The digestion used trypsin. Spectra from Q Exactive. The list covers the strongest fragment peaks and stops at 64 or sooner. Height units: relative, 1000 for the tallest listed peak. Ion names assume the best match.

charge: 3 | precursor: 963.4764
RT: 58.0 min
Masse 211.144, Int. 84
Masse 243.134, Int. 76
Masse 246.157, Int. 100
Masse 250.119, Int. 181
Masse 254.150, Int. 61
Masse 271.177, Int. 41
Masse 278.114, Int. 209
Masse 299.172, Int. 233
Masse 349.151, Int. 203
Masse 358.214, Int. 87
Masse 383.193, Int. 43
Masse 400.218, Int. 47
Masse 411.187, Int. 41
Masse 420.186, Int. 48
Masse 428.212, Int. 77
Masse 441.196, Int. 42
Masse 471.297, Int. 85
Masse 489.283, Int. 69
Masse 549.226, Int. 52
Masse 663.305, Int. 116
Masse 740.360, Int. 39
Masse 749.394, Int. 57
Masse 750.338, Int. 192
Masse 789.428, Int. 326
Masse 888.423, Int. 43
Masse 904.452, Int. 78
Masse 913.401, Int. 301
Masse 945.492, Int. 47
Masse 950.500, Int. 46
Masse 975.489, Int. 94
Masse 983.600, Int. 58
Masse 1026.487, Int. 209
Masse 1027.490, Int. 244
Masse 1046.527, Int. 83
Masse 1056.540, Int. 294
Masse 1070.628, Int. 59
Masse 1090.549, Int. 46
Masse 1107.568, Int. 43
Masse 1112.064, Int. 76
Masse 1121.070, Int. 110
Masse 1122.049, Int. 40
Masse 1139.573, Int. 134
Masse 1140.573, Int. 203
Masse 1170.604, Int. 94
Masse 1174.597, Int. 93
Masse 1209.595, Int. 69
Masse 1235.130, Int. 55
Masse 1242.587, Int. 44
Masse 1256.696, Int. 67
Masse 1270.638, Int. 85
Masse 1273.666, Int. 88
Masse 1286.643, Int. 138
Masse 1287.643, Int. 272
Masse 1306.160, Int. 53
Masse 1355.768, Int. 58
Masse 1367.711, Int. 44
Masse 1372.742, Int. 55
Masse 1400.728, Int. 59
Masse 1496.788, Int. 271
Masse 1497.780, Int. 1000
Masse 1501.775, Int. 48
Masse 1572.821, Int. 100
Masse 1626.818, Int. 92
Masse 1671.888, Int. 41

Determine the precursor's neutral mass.
From (m/z − 1.00728) × 3 we get 2887.407 Da.

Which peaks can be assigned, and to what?
y(4)+ = 489.283; y(9)+ = 945.492; y(11)+ = 1174.597; y(12)+ = 1273.666; y(13)+ = 1372.742; y(14)+ = 1501.775; y(15)+ = 1572.821; y(16)+ = 1671.888; y(18)++ = 950.500; y(20)++ = 1056.540; y(21)++ = 1121.070; y(22)++ = 1170.604; y(23)++ = 1235.130; y(24)++ = 1270.638; y(25)++ = 1306.160; b(2)+ = 278.114; b(3)+ = 349.151; b(4)+ = 420.186; b(5)+ = 549.226; y(7)-H2O++ = 400.218; y(21)-H2O++ = 1112.064; a(2)+ = 250.119; VEPD internal = 441.196

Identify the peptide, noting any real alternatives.
NYAAEVEPDDLVAEVVTQAGRGDGWVK, 99%
Further peaks fit a co-eluting peptide: ANLEPIFLLYSGGGETSR (2+, m/z 962.50): b(3)+ = 299.172; b(4)+ = 428.212; y(7)+ = 663.305; y(8)+ = 750.338; y(9)+ = 913.401; y(10)+ = 1026.487; y(11)+ = 1139.573; y(12)+ = 1286.643